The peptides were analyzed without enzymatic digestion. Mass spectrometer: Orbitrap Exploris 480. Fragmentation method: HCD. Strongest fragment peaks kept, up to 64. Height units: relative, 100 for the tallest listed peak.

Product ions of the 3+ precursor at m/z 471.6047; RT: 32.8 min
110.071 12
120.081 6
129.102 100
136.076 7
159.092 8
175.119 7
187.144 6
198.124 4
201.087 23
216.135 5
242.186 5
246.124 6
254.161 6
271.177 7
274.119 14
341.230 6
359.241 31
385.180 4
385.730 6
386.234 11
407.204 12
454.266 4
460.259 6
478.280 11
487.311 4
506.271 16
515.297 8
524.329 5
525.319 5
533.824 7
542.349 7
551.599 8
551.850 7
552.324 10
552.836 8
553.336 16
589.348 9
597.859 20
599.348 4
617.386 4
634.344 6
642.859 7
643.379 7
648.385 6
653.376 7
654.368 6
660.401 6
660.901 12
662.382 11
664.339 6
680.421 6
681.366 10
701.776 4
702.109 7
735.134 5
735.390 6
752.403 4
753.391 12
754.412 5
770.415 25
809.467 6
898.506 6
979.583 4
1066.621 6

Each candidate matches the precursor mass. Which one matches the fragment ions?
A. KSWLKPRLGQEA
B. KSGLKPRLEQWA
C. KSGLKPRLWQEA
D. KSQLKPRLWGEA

Answer: A (KSWLKPRLGQEA).

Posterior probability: 99%
What each peak is:
y7: 770.415
y2-H2O: 201.087
b10^2+: 597.859
y7-NH3: 753.391
b11^2+: 662.382
internal-PRLGQE: 681.366
internal-PRLGQ: 552.324
b10-NH3^2+: 589.348
imm. W: 159.092
b4: 515.297
b9^2+: 533.824
y11^2+: 642.859
b11-H2O^2+: 653.376
y8: 898.506
y11-NH3^2+: 634.344
b2: 216.135
b9-NH3^2+: 525.319
y10^2+: 599.348
b2-H2O: 198.124
y7-H2O: 752.403